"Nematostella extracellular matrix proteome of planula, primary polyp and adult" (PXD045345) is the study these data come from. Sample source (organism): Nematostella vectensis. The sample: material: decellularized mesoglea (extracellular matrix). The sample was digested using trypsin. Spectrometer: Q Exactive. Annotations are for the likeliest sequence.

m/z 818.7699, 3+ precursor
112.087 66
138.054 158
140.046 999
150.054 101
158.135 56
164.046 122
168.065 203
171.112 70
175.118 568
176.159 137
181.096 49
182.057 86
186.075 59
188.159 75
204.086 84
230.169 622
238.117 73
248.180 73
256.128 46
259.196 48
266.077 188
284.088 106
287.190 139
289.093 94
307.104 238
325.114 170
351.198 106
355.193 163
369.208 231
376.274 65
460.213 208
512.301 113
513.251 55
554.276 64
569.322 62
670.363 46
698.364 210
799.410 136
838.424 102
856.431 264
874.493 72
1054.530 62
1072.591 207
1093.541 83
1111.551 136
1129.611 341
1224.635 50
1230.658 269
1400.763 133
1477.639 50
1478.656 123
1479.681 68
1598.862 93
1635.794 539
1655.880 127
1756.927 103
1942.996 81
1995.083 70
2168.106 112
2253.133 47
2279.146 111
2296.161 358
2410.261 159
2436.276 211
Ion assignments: y1 +R 175.118 | y4 +P[Oxidation]GD 460.213 | y6 +GK[TMT6plex] 874.493 | y8 +PT 1072.591 | y9 +G 1129.611 | y10 +T 1230.658 | y12 +GL 1400.763 | y14 +PT 1598.862 | y15 +G 1655.880 | y16 +T 1756.927 | y18 +GE 1942.996 | y20 +PQ 2168.106 | b1 +[TMT6plex]-G 287.190 | b3 +PQ 512.301 | b4 +G 569.322 | b5 +E 698.364 | b6 +T 799.410 | b7 +G 856.431 | b9 +PT 1054.530 | b10 +G 1111.551 | b11 +L 1224.635 | b17 1995.083 | b7-18 838.424 | b10-18 1093.541 | a1 259.196 | int. TGP-18 238.117 | int. TGP 256.128 | immonium R-17 112.087 | whole tag 230.169
Best hit: [TMT6plex]-GPQGETGPTGLTGPTGK[TMT6plex]P[Oxidation]GDR (confidence 70%)
Observed mass: 2453.288 Da